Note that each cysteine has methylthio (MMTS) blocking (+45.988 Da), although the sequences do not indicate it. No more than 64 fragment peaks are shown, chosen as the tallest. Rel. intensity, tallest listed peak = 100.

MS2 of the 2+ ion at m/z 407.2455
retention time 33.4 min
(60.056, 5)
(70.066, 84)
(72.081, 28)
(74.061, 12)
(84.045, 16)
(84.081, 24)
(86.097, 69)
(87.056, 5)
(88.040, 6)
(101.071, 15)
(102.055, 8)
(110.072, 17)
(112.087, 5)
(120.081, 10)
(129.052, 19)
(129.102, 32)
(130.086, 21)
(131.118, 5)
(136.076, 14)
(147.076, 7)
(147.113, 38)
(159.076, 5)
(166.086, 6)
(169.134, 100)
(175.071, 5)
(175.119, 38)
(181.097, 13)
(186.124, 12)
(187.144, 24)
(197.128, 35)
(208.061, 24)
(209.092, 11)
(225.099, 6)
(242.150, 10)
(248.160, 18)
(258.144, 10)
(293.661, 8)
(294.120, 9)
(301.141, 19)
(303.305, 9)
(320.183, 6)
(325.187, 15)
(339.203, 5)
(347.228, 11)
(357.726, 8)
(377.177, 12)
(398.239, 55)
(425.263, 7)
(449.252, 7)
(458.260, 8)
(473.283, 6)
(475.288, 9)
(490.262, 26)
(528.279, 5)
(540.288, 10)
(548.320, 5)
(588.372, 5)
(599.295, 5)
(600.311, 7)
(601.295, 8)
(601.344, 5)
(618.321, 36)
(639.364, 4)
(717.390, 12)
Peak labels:
y1 +K 147.113
y2 +T 248.160
y3 +V 347.228
y4 +Q 475.288
y5 +L 588.372
b3 +QPL 339.203
y1-H2O 129.102
y1-NH3 130.086
y4-NH3 458.260
b2-NH3 209.092
b4-H2O 449.252
b5-H2O 548.320
a1 101.071
precursor-H2O++ 398.239
imm P 70.066
imm V 72.081
imm T 74.061
imm Q-NH3 84.045
imm K-NH3 84.081
imm L/I 86.097
Proposed peptide: QPLQVTK
Certainty: high
PTMs: none
Theoretical neutral mass: 812.4756 Da
Precursor error: +1.0 ppm
Matched intensity: 44%
From protein: Microspherule protein 1 (Mcrs1, Q99L90)
Organism: Mus musculus
Observed mass: 812.476 Da

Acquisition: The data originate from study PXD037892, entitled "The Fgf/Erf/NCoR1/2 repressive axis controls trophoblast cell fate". Species: Mus musculus. Experimental condition: strain: TSGFP trophoblast stem cell line; material: trophoblast stem cells; genotype: Tbl1x-3xFlag overexpression; treatment: PD0325901; dose: 3 µM; extract: anti-FLAG co-immunoprecipitation of nuclear extract, on-bead digest; method: Q Exactive HF. Digestion: trypsin. Fragmentation by HCD.